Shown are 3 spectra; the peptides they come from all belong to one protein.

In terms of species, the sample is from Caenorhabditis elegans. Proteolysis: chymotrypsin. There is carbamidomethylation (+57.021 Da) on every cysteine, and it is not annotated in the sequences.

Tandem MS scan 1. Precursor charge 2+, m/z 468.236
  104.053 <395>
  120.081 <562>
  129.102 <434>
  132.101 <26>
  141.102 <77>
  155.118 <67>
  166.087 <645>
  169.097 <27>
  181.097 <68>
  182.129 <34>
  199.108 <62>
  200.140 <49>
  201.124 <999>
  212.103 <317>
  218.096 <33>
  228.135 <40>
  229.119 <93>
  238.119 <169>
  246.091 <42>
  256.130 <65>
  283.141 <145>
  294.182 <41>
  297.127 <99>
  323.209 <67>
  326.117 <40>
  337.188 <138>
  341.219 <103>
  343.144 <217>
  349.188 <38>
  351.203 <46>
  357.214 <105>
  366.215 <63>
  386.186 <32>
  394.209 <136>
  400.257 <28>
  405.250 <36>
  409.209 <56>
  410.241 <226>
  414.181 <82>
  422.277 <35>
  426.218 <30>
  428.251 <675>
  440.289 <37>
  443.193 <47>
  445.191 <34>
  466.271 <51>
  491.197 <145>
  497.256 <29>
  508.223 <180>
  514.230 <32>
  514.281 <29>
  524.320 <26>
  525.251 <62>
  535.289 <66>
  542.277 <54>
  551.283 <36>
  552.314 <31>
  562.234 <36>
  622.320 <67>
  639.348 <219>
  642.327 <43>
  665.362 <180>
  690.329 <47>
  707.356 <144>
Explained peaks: 166.087 is y1 +F; 297.127 is y2 +M; 508.223 is y4 +PN; 707.356 is y6 +KA; 229.119 is b2 +DI; 357.214 is b3 +K; 428.251 is b4 +A; 639.348 is b6 +PN; 491.197 is y4-NH3; 562.234 is y5-NH3; 690.329 is y6-NH3; 410.241 is b4-H2O; 622.320 is b6-NH3; 201.124 is a2; 400.257 is a4; 141.102 is int(AP-CO); 169.097 is int(AP); 200.140 is int(KA); 212.103 is int(PN); 218.096 is int(NM-CO); 246.091 is int(NM); 283.141 is int(APN); 343.144 is int(PNM); 414.181 is int(APNM); 104.053 is immonium M; 120.081 is immonium F
Peptide: DIKAPNMF 99%

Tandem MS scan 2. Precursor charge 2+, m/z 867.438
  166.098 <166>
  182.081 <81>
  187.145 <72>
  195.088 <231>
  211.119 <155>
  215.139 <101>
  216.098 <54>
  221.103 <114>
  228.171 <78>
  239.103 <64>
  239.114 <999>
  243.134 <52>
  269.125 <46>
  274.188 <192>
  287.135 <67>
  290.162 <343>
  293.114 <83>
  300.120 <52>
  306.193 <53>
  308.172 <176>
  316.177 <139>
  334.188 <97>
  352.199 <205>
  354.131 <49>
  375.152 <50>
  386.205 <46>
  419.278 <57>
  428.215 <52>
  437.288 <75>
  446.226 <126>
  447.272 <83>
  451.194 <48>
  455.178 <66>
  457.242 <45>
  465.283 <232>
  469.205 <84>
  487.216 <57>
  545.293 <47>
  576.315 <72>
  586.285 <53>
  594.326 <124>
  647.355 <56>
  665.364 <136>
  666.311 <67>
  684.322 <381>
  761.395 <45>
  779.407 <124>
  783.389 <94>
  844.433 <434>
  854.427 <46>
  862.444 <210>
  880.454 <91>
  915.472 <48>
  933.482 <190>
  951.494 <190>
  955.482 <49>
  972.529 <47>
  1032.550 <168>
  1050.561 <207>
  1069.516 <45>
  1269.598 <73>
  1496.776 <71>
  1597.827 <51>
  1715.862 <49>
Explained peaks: 182.081 is y1 +Y; 239.103 is y2 +G; 354.131 is y3 +D; 455.178 is y4 +T; 684.322 is y6 +KT; 783.389 is y7 +V; 854.427 is y8 +A; 955.482 is y9 +T; 1069.516 is y10 +N; 1269.598 is y12 +EA; 239.114 is b2 +HT; 352.199 is b3 +L; 465.283 is b4 +I; 594.326 is b5 +E; 665.364 is b6 +A; 779.407 is b7 +N; 880.454 is b8 +T; 951.494 is b9 +A; 1050.561 is b10 +V; 666.311 is y6-H2O; 221.103 is b2-H2O; 334.188 is b3-H2O; 447.272 is b4-H2O; 576.315 is b5-H2O; 647.355 is b6-H2O; 761.395 is b7-H2O; 862.444 is b8-H2O; 933.482 is b9-H2O; 1032.550 is b10-H2O; 211.119 is a2; 437.288 is a4; 187.145 is int(TL-CO); 215.139 is int(TL); 216.098 is int(NT); 228.171 is int(VK); 243.134 is int(IE); 269.125 is int(ANT-H2O); 287.135 is int(ANT); 375.152 is int(TTDG); 386.205 is int(NTAV); 428.215 is int(IEAN); 446.226 is int(KTTD)
Peptide: HTLIEANTAVKTTDGY 99%

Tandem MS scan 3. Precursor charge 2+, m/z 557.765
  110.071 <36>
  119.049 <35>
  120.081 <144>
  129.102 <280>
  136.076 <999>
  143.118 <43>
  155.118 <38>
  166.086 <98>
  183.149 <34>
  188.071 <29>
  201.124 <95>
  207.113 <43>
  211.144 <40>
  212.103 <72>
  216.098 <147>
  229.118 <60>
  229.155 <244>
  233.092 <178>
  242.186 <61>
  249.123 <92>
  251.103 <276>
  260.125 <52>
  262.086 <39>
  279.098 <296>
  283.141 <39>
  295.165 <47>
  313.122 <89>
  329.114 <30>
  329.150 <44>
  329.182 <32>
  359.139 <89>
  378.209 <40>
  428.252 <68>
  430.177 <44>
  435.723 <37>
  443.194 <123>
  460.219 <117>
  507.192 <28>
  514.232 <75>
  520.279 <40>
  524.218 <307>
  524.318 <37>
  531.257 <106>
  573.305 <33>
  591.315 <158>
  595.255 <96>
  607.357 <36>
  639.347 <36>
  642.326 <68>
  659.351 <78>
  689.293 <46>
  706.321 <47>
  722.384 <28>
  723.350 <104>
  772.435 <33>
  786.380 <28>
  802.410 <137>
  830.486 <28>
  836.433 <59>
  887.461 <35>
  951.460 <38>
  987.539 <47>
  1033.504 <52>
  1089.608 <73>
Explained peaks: 166.086 is y1 +F; 313.122 is y2 +M(+15.99); 524.218 is y4 +PN; 595.255 is y5 +A; 723.350 is y6 +K; 836.433 is y7 +I; 951.460 is y8 +D; 279.098 is b2 +YD; 520.279 is b4 +IK; 591.315 is b5 +A; 802.410 is b7 +PN; 249.123 is y2-CH4SO; 460.219 is y4-CH4SO; 507.192 is y4-NH3; 531.257 is y5-CH4SO; 659.351 is y6-CH4SO; 706.321 is y6-NH3; 772.435 is y7-CH4SO; 887.461 is y8-CH4SO; 573.305 is b5-H2O; 251.103 is a2; 201.124 is int(DI-CO); 212.103 is int(PN); 229.118 is int(DI); 242.186 is int(IK); 262.086 is int(NM(+15.99)); 283.141 is int(APN); 359.139 is int(PNM(+15.99)); 428.252 is int(DIKA); 430.177 is int(APNM(+15.99)); 120.081 is immonium F; 136.076 is immonium Y
Peptide: YDIKAPNM(+15.99)F 99%

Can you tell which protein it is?
Small ribosomal subunit protein eS1 (rps-3A, P48154).

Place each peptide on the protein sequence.
YDIKAPNMF (29-37), DIKAPNMF (30-37), HTLIEANTAVKTTDGY (116-131).

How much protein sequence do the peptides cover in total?
In residues: 25 of 257, or 10%.